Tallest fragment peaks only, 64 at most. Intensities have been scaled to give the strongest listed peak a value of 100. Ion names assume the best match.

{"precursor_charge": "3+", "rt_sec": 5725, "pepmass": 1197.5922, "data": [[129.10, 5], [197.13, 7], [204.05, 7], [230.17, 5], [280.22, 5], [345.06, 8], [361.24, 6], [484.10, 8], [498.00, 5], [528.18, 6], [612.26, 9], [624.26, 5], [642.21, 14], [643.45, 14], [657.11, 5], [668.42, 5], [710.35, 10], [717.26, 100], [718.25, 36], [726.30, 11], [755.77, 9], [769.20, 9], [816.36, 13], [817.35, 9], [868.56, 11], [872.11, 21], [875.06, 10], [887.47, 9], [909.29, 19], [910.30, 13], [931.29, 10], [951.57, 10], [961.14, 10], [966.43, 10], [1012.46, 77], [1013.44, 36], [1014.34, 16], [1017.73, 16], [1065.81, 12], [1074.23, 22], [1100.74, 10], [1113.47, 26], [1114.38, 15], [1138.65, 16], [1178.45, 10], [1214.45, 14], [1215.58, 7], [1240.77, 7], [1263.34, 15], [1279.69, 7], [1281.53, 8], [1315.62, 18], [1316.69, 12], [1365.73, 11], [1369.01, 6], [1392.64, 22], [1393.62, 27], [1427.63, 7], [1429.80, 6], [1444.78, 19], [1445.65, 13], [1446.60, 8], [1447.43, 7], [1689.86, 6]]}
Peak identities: 717.26 y(7); 816.36 y(8) +V; 1012.46 y(10) +PV; 1113.47 y(11) +T; 1315.62 y(13) +TT; 1444.78 y(14) +E; 230.17 b(2) +TQ; 361.24 b(3) +M; 1279.69 b(11); 1392.64 b(12) +L; 1689.86 b(15) +PSL; 1017.73 b(18)^2+ +TEN; 1074.23 b(19)^2+ +I; 1138.65 b(20)^2+ +E; 129.10 y(1)-18; 1427.63 y(14)-17; 1240.77 y(24)-18^2+; 657.11 b(6)-98; 951.57 y(18)^2+ or b(17)-18^2+; 1214.45 y(12) or y(23)^2+; 1281.53 b(23)-17^2+ or b(23)-18^2+; 718.25 y(7) M+1; 817.35 y(8) M+1; 1013.44 y(10) M+1; 1114.38 y(11) M+1; 1316.69 y(13) M+1; 1445.65 y(14) M+1
Leading candidate: TQMLNS[+79.9663]PIKADLPSLTENIETTTPVVPADEASK (medium, 75%); other (very low, 25%)
Measured neutral mass: 3589.755 Da

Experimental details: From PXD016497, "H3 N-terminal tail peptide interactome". The biological material was derived from Xenopus laevis. Conditions of this sample: material: egg extract; extract: biotinylated H3.3 N-terminal tail peptide pull-down, streptavidin beads. enzyme=trypsin. The peptide ions were fragmented by HCD; the mass spectrometer was Orbitrap Fusion. The fragment scans are low resolution (about ±0.5 m/z).